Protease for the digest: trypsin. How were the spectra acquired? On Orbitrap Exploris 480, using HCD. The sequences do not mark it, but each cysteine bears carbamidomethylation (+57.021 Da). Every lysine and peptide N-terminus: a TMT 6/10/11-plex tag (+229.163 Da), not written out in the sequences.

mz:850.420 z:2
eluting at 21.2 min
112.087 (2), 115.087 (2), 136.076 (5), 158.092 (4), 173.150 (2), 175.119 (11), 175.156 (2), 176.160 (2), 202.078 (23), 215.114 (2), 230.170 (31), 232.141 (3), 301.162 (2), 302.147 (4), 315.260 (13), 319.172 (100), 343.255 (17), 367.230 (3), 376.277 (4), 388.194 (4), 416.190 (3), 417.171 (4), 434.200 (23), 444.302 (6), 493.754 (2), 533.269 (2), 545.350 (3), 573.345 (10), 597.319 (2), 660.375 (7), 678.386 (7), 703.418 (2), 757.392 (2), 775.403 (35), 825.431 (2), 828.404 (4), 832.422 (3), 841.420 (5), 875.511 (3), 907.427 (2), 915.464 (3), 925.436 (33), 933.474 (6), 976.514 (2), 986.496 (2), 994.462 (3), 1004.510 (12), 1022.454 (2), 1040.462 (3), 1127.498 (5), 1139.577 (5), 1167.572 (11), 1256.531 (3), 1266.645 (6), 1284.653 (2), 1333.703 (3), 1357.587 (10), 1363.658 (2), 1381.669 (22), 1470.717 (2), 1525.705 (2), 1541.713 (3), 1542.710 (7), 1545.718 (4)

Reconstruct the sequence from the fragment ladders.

A precursor at m/z 850.420 with charge 2+ means a neutral mass of 1698.825 Da.

The y-ion series, read from the C-terminus, with a start of 19.018 (water plus a proton):
y1 175.119: +156.101 = R
y2 232.141: +57.022 = G
y3 319.172: +87.031 = S
y4 434.200: +115.028 = maybe D
y5 533.269: +99.069 = V
y? 925.436: +392.167 = unidentified residues
y? 1040.462: +115.026 = maybe D
y? 1127.498: +87.036 = S
y? 1256.531: +129.033 = E
y? 1357.587: +101.056 = T
Last y ion to whole peptide (MH+): 342.25 = L/I with the terminal +229.16

b series read N-terminus first; origin at a proton (1.007):
b1 343.255: +342.248 = L/I with the terminal +229.16
b2 444.302: +101.047 = T
b3 573.345: +129.043 = E
b4 660.375: +87.030 = S
b5 775.403: +115.028 = maybe D
b6 832.422: +57.019 = G
b7 933.474: +101.052 = T
b8 1004.510: +71.036 = A
b9 1167.572: +163.062 = Y
b10 1266.645: +99.073 = V
b11 1381.669: +115.024 = maybe D
Gap between the last b ion and the whole peptide (MH+, less water): 300.15 = unidentified residues

That gives LTES[115.028]GTAYV[115.024]SGR; these steps do not settle the rest. I and L are not distinguished.

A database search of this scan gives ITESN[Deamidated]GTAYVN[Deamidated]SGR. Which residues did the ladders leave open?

The gap of 115.028 is N[Deamidated], calculated 115.027.
The gap of 115.024 is N[Deamidated], calculated 115.027.
The peptide's calculated mass is 1698.826 Da.

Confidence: 0.99
Matched peaks: 175.119: y1+ | 232.141: y2+ | 319.172: y3+ | 434.200: y4+ | 533.269: y5+ | 925.436: y9+ | 1040.462: y10+ | 1127.498: y11+ | 1256.531: y12+ | 1357.587: y13+ | 343.255: b1+ | 444.302: b2+ | 573.345: b3+ | 660.375: b4+ | 775.403: b5+ | 832.422: b6+ | 933.474: b7+ | 1004.510: b8+ | 1167.572: b9+ | 1266.645: b10+ | 1381.669: b11+ | 158.092: y1-NH3+ | 215.114: y2-NH3+ | 301.162: y3-H2O+ | 302.147: y3-NH3+ | 416.190: y4-H2O+ | 417.171: y4-NH3+ | 907.427: y9-H2O+ | 1022.454: y10-H2O+ | 757.392: b5-H2O+ | 915.464: b7-H2O+ | 986.496: b8-H2O+ | 1363.658: b11-H2O+ | 315.260: a1+ | 545.350: a3+ | 976.514: a8+ | 1139.577: a9+ | 841.420: parent-H2O++ | 112.087: Imm-R-NH3 | 136.076: Imm-Y | 230.170: whole tag